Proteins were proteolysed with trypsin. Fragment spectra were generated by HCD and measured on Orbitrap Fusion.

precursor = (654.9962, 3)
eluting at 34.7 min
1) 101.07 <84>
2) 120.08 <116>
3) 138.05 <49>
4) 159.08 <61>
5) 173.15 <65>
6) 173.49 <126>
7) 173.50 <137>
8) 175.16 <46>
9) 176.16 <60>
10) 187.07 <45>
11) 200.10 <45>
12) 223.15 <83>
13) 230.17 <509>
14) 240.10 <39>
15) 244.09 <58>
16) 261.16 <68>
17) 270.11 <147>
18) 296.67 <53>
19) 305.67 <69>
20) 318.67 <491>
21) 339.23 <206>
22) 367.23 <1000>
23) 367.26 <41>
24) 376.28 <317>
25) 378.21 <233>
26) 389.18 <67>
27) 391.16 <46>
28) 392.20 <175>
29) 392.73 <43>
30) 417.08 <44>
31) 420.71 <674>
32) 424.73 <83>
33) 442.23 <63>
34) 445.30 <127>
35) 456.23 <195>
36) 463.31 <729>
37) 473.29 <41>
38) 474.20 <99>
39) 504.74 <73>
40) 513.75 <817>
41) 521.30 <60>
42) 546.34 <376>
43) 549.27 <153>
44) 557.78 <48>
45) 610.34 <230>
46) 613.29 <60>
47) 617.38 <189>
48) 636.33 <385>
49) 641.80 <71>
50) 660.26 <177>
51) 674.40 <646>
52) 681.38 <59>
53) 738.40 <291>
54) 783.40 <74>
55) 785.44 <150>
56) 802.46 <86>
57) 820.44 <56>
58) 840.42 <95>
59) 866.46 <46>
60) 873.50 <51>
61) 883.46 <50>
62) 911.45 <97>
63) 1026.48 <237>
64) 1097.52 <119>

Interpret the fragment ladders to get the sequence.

With a charge of 3+, the precursor at m/z 654.9962 amounts to 1961.967 Da as a neutral molecule.

y ions, from the C-terminus, starting at water plus a proton (19.018):
y1 376.28: +357.26 = K(+229.16)
y2 463.31: +87.03 = S
y3 610.34: +147.03 = M(+15.99)
y4 681.38: +71.04 = A
y5 738.40: +57.02 = G
y6 866.46: +128.06 = Q
From the last y ion up to MH+: 1096.51 = a gap of unknown composition

b series (read from the N-terminus; start 1.007, a proton):
b1 367.23: +366.22 = H with the terminal +229.16
b3 521.30: +154.07 = a gap, perhaps G + P
b4 636.33: +115.03 = D
b5 783.40: +147.07 = F
b6 840.42: +57.02 = G
b7 911.45: +71.03 = A
b8 1026.48: +115.03 = D
b9 1097.52: +71.04 = A

Partial sequence: [+229.1629]-H<gap 154.07>DFGADAQGAM[+15.9949]SK[+229.1629].

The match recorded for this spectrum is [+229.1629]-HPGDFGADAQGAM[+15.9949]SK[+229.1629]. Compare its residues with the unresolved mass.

PG accounts for the 154.07 gap (calc. 154.074).
The peptide's calculated mass is 1961.967 Da.

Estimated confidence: confident, 99%
Fragment matches: 101.07 is Imm-Q; 120.08 is Imm-F; 159.08 is internal-AD-28; 187.07 is internal-AD; 200.10 is internal-AQ; 223.15 is y2-18^2; 230.17 is whole tag; 244.09 is internal-GAD; 261.16 is b3^2; 270.11 is internal-PGD; 296.67 is y3-18^2; 305.67 is y3^2; 318.67 is b4^2; 339.23 is a1; 367.23 is b1; 376.28 is y1; 391.16 is internal-DFGA; 392.20 is b5^2; 420.71 is b6^2; 424.73 is y6-18^2; 445.30 is y2-18; 456.23 is b7^2; 463.31 is y2; 474.20 is internal-PGDFG; 504.74 is b8-18^2; 513.75 is b8^2; 521.30 is b3; 546.34 is y3-64; 549.27 is b9^2; 610.34 is y3; 613.29 is b10^2; 617.38 is y4-64; 636.33 is b4; 641.80 is b11^2; 674.40 is y5-64; 681.38 is y4; 738.40 is y5; 783.40 is b5; 802.46 is y6-64; 840.42 is b6; 866.46 is y6; 873.50 is y7-64; 883.46 is a7; 911.45 is b7; 1026.48 is b8; 1097.52 is b9